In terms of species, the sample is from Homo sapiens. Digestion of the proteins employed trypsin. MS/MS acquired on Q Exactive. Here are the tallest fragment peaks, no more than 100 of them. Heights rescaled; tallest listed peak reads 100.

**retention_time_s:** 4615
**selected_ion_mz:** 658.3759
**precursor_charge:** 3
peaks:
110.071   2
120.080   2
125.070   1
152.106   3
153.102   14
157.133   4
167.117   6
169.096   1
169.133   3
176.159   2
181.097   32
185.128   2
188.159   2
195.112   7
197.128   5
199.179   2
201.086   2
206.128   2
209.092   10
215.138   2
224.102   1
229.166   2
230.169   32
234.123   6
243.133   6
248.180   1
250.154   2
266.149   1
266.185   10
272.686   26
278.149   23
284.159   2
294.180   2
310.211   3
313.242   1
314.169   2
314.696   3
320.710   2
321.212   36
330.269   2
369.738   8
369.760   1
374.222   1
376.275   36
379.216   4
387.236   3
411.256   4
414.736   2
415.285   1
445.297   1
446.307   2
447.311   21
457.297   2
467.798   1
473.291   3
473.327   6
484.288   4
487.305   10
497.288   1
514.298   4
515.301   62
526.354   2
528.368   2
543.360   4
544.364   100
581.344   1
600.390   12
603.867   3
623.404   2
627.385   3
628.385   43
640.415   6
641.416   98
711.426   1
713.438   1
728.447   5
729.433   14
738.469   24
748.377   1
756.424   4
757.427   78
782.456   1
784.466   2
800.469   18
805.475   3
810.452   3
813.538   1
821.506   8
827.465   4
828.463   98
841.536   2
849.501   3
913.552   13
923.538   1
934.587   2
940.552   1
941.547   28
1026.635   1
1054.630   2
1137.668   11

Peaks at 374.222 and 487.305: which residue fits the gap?
For a gap of 113.083, the match is leucine or isoleucine (L/I), with residue mass 113.084.

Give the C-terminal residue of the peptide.
K, lysine.

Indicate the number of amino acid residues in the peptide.
The peptide is 13 residues long.

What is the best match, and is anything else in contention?
1) [TMT6plex]-GSILS[Phospho]LS[Phospho]LLRAPK[TMT6plex] (prob. 0.90)

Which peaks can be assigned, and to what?
230.169 tag ion; 272.686 y3²⁺; 374.222 b2; 376.275 y1; 473.327 y2; 487.305 b3; 526.354 y3-H2O; 544.364 y3; 600.390 b4

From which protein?
Alpha-mannosidase 2C1 (MAN2C1, Q9NTJ4), residues 879 to 891.

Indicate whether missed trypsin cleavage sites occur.
missed=1; after R10.